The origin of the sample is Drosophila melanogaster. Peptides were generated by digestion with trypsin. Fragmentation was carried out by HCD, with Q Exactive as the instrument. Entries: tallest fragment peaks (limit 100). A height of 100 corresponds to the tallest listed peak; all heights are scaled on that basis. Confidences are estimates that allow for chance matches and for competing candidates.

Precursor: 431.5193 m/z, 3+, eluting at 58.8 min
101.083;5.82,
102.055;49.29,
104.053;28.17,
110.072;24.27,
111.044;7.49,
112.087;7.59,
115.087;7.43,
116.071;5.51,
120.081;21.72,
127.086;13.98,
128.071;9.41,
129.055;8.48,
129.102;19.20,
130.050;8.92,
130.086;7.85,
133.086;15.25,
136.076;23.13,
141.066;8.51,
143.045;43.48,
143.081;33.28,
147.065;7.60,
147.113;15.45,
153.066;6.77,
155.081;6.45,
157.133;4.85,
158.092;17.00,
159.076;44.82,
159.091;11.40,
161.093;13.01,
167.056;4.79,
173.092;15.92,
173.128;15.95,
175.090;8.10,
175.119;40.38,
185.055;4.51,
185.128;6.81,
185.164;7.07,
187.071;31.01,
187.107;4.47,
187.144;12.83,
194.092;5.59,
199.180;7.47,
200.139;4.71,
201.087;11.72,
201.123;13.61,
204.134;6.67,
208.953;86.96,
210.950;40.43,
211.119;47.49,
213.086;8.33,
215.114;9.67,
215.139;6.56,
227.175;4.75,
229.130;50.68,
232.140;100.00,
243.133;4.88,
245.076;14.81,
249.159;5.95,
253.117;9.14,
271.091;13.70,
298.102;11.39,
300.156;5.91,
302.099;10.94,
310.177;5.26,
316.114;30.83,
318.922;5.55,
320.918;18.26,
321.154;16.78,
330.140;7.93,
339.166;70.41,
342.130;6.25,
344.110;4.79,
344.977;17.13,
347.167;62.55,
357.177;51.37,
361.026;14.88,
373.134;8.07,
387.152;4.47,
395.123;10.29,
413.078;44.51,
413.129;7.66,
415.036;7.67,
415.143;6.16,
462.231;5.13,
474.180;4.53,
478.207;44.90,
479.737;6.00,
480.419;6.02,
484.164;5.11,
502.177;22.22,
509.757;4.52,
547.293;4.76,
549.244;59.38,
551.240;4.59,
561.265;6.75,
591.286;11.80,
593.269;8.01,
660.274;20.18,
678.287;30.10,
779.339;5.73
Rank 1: DAEDALEAMDGR
Conf.: confident
Molecular formula: C50H81N15O23S
Calculated mass: 1291.5350 Da
Mass error: +0.8 ppm
Bonds covered: 9 of 11
Observed mass: 1291.536 Da
Fragment annotation:
232.140: y2
347.167: y3
549.244: y5
102.055: Imm-E
478.207: y4
159.076: a2
175.119: y1
187.071: b2
316.114: b3
678.287: y6
104.053: Imm-M
502.177: b5
660.274: y6-H2O
158.092: y1-NH3
298.102: b3-H2O
215.114: y2-NH3
330.140: y3-NH3
413.129: b4-H2O
112.087: Imm-R-NH3
300.156: internal DAL
484.164: b5-H2O
474.180: a5
387.152: internal AEDA